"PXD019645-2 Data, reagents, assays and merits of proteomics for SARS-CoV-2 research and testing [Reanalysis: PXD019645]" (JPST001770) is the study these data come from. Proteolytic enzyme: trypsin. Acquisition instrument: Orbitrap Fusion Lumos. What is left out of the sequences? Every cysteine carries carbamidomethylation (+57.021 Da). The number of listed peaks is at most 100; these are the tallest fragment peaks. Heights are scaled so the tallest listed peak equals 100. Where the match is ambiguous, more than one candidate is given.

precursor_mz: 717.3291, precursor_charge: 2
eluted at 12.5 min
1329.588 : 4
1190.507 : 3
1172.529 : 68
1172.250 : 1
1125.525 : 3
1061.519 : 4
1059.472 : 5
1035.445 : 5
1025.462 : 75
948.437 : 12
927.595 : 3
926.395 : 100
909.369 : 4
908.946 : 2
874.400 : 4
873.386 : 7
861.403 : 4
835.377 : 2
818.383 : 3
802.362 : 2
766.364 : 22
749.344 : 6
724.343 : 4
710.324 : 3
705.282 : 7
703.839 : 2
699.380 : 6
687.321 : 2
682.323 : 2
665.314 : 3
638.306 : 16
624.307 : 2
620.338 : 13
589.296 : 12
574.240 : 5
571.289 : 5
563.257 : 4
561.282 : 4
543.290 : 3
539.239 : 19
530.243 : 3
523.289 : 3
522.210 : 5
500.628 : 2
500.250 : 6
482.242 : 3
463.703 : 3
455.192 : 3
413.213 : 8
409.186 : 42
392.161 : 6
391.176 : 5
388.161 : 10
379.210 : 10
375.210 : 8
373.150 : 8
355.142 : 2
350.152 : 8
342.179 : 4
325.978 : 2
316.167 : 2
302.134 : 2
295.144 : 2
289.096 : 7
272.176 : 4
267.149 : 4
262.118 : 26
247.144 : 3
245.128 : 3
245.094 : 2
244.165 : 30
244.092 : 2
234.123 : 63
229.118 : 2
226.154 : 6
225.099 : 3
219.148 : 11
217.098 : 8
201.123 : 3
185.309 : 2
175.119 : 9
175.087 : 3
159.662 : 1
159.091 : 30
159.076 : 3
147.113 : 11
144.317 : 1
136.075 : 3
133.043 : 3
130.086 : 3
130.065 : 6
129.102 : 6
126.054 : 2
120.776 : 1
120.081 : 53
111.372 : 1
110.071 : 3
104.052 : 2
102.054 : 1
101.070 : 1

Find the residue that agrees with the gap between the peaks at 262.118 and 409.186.
gap=147.068; residue=phenylalanine (F); residue mass=147.068

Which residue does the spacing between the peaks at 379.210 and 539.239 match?
Observed difference: 160.029. Matching residue: cysteine (C) with carbamidomethylation. Residue mass: 160.031.

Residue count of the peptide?
11 residues in total.

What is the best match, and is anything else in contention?
NFFVCQVCGFR
Estimated confidence: confident

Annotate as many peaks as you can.
926.395 [y7] | 1025.462 [y8] | 1172.529 [y9] | 234.123 [a2] | 120.081 [imm(F)] | 409.186 [b3] | 262.118 [b2] | 766.364 [y6] | 539.239 [y4] | 638.306 [y5] | 219.148 [int FV-CO] | 388.161 [int VCQ] | 379.210 [y3] | 175.119 [y1] | 289.096 [int CQ] | 392.161 [b3-NH3] | 749.344 [y6-NH3] | 522.210 [y4-NH3] | 391.176 [b3-H2O] | 267.149 [int FF-CO] | 909.369 [y7-NH3] | 133.043 [imm(C(cam))] | 247.144 [int FV] | 463.703 [y7 2+] | 455.192 [y7-NH3 2+] | 295.144 [int FF] | 245.094 [b2-NH3] | 101.070 [imm(Q)]
Probably co-isolated: ADWLSHYWMPK (2+), giving 147.113 [y1] | 244.165 [y2] | 373.150 [b3] | 561.282 [y4] | 710.324 [b6] | 724.343 [y5] | 861.403 [y6] | 873.386 [b7] | 948.437 [y7] | 1059.472 [b8] | 1061.519 [y8] | 1190.507 [b9]